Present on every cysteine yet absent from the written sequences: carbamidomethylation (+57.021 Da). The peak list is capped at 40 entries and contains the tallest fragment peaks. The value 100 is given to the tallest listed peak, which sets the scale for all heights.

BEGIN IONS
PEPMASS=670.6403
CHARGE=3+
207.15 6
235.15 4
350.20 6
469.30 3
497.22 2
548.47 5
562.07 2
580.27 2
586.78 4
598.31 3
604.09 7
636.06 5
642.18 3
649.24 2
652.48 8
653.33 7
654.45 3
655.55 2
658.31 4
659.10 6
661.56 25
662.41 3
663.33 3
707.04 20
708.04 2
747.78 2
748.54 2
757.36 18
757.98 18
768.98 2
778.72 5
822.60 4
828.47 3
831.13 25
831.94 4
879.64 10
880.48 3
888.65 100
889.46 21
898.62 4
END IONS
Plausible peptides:
#1 SFDFTSDDLHELEEIGR: 99%
Elemental formula: C87H128N22O33; Intensity explained: 56%; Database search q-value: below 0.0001; Measured neutral mass: 2008.899 Da; Order taken from the database: S1-F2, S6-E13, E14-R17
Peak labels:
- y12(2+), 707.04
- y13(2+), 757.36
- y14(2+), 831.13
- y15(2+), 888.65
- b2, 235.15
- b3, 350.20
- b4, 497.22
- b5, 598.31
- b13(2+), 768.98
- y7-NH3, 828.47
- y15-H2O(2+), 879.64
- b5-H2O, 580.27
- a2, 207.15

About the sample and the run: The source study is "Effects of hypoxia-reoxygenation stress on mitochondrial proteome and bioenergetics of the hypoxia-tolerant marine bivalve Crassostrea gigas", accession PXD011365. Sample from Magallana gigas. Recorded for this sample: material: gill mitochondria; extract: phosphoprotein-enriched mitochondrial proteins. Digestion enzyme: trypsin. Fragments were measured at unit resolution, so match them within 0.5 m/z.